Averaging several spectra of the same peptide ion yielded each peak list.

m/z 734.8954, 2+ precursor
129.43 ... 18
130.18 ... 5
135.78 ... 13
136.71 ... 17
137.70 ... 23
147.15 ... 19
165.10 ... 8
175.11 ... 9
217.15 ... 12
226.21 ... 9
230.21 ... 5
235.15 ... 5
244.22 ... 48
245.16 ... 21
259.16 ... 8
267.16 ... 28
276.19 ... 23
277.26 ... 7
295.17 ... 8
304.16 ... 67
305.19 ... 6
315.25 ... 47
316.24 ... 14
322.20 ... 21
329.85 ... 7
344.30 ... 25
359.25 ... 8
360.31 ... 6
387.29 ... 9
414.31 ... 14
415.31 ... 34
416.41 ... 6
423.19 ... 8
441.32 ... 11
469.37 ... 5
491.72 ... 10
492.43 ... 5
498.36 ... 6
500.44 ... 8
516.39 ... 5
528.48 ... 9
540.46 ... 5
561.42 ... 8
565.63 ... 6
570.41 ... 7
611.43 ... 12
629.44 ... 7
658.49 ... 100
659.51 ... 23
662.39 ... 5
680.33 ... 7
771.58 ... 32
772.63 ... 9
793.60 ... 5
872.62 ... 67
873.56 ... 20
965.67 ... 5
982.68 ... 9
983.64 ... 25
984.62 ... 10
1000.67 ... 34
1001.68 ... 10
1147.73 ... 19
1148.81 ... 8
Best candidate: SSFFQTLPFVAPK
How sure: confident
Modifications: none
Calculated mass: 1467.7762 Da
Peak assignments: y1-NH3 130.18 | y1 or a2 147.15 | b2 175.11 | y2-H2O 226.21 | y2 244.22 | b3-H2O 304.16 | y3 315.25 | b3 322.20 | y6^2 329.85 | y4 414.31 | a4 441.32 | b4 469.37 | y5 561.42 | y6 658.49 | y6+i 659.51 | b6-H2O 680.33 | y7 771.58 | y7+i 772.63 | b7-H2O 793.60 | y8 872.62 | y8+i 873.56 | y9-H2O 982.68 | y9-NH3 983.64 | y9-NH3+i 984.62 | y9 1000.67 | y9+i 1001.68 | y10 1147.73 | y10+i 1148.81

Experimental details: The material is from Zea mays. Acquired with HCD fragmentation. Low-resolution MS/MS; allow 0.5 m/z on fragment masses.